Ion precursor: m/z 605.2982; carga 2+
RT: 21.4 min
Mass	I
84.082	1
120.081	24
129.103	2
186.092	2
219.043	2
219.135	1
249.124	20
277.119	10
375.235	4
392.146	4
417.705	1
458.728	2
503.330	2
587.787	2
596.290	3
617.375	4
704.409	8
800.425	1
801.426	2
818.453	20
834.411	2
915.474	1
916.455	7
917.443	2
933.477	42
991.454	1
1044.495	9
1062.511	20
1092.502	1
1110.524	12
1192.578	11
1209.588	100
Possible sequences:
- FEDNSNKRTV, 0.99
Modifications: none | Calculated mass: 1208.5786 Da | Explained intensity: 89% | Cleavages seen: 9 of 9 | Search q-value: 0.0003 | Neutral mass: 1208.582 Da | Residues the ladder does not order: none
Annotation: 219.135 (y2), 375.235 (y3), 503.330 (y4), 617.375 (y5), 704.409 (y6), 818.453 (y7), 933.477 (y8), 1062.511 (y9), 277.119 (b2), 392.146 (b3), 991.454 (b8), 1092.502 (b9), 801.426 (y7-NH3), 915.474 (y8-H2O), 916.455 (y8-NH3), 458.728 (y8-NH3^2+), 1044.495 (y9-H2O), 249.124 (a2), 596.290 (prec-H2O^2+), 1209.588 (prec), 84.082 (immonium K-NH3), 120.081 (immonium F)

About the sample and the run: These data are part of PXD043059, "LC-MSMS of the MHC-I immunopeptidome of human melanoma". Biological source: Homo sapiens. The sample: extract: MHC class I immunoprecipitated peptides. There was no protease digestion in this experiment. Acquired on orbitrap.